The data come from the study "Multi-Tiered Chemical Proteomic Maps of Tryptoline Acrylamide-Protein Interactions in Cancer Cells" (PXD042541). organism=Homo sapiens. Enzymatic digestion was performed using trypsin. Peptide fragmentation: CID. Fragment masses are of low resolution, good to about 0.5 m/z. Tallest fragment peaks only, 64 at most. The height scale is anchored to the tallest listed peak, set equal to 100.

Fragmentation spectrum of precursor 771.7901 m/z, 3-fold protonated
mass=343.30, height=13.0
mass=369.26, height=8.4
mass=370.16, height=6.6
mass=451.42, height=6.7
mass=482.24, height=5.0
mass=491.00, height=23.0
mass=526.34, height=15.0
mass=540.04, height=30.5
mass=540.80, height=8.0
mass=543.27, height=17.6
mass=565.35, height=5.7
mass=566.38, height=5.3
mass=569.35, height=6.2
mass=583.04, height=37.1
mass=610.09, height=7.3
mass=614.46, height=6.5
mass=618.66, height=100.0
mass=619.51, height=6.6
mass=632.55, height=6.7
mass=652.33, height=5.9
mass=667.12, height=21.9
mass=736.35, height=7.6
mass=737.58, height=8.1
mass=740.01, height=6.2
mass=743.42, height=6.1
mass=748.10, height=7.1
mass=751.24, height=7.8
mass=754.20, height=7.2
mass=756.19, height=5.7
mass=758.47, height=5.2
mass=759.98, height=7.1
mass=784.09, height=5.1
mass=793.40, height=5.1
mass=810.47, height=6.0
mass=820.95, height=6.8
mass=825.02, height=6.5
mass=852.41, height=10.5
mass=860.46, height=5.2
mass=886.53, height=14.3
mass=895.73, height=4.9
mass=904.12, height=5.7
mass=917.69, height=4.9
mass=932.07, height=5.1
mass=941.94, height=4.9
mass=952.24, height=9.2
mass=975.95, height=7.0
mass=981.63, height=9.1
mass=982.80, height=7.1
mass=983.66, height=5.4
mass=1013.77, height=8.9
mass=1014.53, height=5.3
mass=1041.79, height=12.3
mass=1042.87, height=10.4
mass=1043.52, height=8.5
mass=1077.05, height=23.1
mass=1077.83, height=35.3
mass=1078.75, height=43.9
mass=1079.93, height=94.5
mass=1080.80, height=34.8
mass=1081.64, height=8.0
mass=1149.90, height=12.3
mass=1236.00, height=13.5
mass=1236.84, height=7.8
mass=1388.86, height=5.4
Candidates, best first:
#1 (tmtpro)-K(tmtpro)NEALAPPLLDAEPAR - 99%
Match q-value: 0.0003 | Protein's organism: Homo sapiens | Stretches of unproven order: N2-E3, A4-L5, P8-D11, A12-E13, P14-R16
Assignments: 343.30 [y_3], 543.27 [y_5], 981.63 [y_9], 1078.75 [y_10], 540.04 [y_10++], 1149.90 [y_11], 737.58 [b_1], 369.26 [b_1++], 491.00 [b_3++], 583.04 [b_5++], 1236.00 [b_6], 618.66 [b_6++], 667.12 [b_7++], 886.53 [b_11++], 526.34 [y_5-NH3 or b_4++], 982.80 [y_9 isotope], 1236.84 [b_6 isotope]